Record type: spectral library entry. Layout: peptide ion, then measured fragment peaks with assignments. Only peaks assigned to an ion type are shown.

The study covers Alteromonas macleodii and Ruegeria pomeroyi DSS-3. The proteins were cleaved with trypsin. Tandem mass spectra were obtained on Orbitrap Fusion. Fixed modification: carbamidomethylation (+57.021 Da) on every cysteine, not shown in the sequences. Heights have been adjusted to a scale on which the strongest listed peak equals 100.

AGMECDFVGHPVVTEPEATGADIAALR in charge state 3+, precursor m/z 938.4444
155.081 8 int(AT-H2O)
169.133 6 int(PV-CO)
173.092 6 int(AT)
175.119 20 y1
183.113 6 int(VT-H2O)
195.088 7 int(GH)
197.128 11 int(PV)
199.107 20 int(EP-CO)
201.123 6 int(VT)
227.102 38 int(EP)
260.106 12 b3
261.089 10 int(ME)
288.203 9 y2
296.197 6 int(PVV)
298.140 25 int(PEA)
359.241 6 y3
361.154 6 a4
389.147 10 b4
391.207 6 int(VGHP)
430.278 12 y4
526.287 6 int(PVVTE)
543.361 39 y5
583.812 11 y12-H2O²⁺
592.817 33 y12²⁺
658.392 15 y6
729.427 11 y7
786.446 59 y8
887.495 52 y9
958.531 49 y10
1087.581 22 y11
1104.421 23 b10
1166.616 8 y12-H2O
1184.626 100 y12
1213.101 7 y23²⁺
1300.525 8 b12
1313.664 10 y13
1371.611 6 a13
1399.608 9 b13
1400.611 10 b13 iso1
1414.714 21 y14
1513.776 10 y15
1611.702 6 b15-H2O
1629.707 22 b15
1709.911 18 y17
Reliability: 99%

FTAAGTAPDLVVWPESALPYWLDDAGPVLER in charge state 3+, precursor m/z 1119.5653
155.081 3 int(GP)
159.091 32 Imm-W
169.132 2 int(PV-CO)
173.092 3 int(TA)
175.119 12 y1
183.149 3 int(LP-CO)
197.127 2 int(PV)
199.107 9 int(PE-CO)
211.143 5 int(LP)
213.087 5 int(PD)
215.138 2 int(LE-CO)
226.118 5 int(AGP)
227.102 18 int(PE)
233.127 19 int(PY-CO)
243.133 3 int(LE)
261.122 17 int(PY)
296.123 22 int(PES-H2O)
301.152 3 int(TAAG)
302.149 4 b3-H2O
304.161 5 y2
314.133 14 int(PES)
325.186 9 int(AGPV)
385.169 16 int(TAPD)
417.243 11 y3
425.238 8 int(PDLV)
447.202 13 int(PYW)
498.253 12 int(PESAL)
524.303 10 int(PDLVV)
560.285 3 int(LPYW)
602.293 14 b7-H2O
613.363 11 y5
670.386 22 y6
710.381 5 int(PDLVVW)
741.423 33 y7
765.882 4 y13²⁺
822.418 4 y14²⁺
856.452 16 y8
927.450 3 b10-H2O
971.477 31 y9
1044.535 4 b11
1084.567 18 y10
1143.604 13 b12
1270.638 16 y11
1311.666 12 b13-H2O
1329.680 10 b13
1433.696 9 y12
1530.755 100 y13
2028.003 8 y18
Reliability: 99%